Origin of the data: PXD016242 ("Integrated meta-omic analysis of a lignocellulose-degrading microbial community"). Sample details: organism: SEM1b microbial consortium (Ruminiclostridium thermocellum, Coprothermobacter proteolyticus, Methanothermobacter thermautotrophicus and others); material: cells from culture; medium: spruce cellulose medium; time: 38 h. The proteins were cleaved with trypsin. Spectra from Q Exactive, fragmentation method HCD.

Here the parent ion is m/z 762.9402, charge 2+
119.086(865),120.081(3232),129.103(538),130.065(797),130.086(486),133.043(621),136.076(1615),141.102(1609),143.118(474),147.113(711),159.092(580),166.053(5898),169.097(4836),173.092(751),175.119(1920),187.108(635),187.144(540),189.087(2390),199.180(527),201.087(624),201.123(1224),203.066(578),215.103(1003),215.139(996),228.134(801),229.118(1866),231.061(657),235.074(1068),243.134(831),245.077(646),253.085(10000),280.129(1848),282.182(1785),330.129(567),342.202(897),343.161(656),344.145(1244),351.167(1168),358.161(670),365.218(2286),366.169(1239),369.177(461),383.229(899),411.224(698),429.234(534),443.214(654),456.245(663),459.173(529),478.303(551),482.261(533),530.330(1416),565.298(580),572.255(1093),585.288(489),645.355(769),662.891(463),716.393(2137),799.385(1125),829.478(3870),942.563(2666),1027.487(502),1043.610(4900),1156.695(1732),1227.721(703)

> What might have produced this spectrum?
EAPALTIIADLIER (very strong)

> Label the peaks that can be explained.
mz,ion
173.092,a2
175.119,y1
201.087,b2
280.129,b3-18
282.182,int. PAL
342.202,int. DLI
351.167,b4-18
369.177,b4
383.229,int. PALT
482.261,b5
530.330,y4
565.298,b6-18
645.355,y5
662.891,y12(2+)
716.393,y6
829.478,y7
942.563,y8
1043.610,y9
1156.695,y10
1227.721,y11

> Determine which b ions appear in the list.
b2, b4 and b5.